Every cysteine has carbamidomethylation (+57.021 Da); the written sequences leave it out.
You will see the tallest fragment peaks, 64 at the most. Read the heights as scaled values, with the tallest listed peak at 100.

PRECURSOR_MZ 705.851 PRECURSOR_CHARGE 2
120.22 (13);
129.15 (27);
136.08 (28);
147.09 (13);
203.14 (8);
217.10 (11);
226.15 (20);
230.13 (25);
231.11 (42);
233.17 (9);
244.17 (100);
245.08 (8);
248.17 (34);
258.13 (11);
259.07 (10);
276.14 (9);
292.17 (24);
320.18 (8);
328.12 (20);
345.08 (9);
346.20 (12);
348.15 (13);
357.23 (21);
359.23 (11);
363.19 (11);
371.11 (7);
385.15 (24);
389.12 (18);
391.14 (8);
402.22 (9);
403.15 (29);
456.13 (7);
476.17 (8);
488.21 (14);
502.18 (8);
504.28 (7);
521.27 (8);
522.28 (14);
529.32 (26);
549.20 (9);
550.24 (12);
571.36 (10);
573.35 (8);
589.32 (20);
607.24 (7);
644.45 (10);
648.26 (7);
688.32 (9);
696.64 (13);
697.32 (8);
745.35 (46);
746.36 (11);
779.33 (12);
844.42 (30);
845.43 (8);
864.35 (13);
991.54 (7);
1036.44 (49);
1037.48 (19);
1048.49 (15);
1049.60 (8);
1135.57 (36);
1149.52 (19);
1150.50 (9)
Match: QFSGFVTDGDIPK
Reliability: almost certain
Other possibilities: none
PTMs: none
Monoisotopic mass: 1409.6827 Da
Bonds covered: 10 of 12
Taxon: Solanum lycopersicum
Precursor neutral mass: 1409.687 Da
Stretches of unproven order: Q1-F2, G9-D10
Explained peaks:
y(1)-H2O	129.15
y(1)	147.09
y(2)-H2O	226.15
y(2)	244.17
a(2)	248.17
b(2)-H2O	258.13
b(2)	276.14
b(3)-H2O	345.08
b(3)-NH3	346.20
y(3)	357.23
b(3)	363.19
b(4)-H2O	402.22
b(4)-NH3	403.15
y(5)	529.32
b(5)-H2O	549.20
b(5)-NH3	550.24
y(6)	644.45
b(6)-H2O	648.26
y(7)	745.35
y(7) isotope	746.36
y(8)	844.42
y(8) isotope	845.43
b(8)-H2O	864.35
y(9)	991.54
b(10)-H2O	1036.44
b(10)-H2O isotope	1037.48
y(10)	1048.49
y(10) isotope	1049.60
y(11)	1135.57
b(11)-H2O	1149.52

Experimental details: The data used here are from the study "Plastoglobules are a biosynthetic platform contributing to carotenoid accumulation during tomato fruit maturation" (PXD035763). Sampled organism(s): Solanum lycopersicum. Experimental condition: strain: Micro-Tom; material: fruit plastoglobules. Enzymatic digestion was performed using trypsin. Recorded on Orbitrap Exploris 480. Fragment tolerance: 0.5 m/z.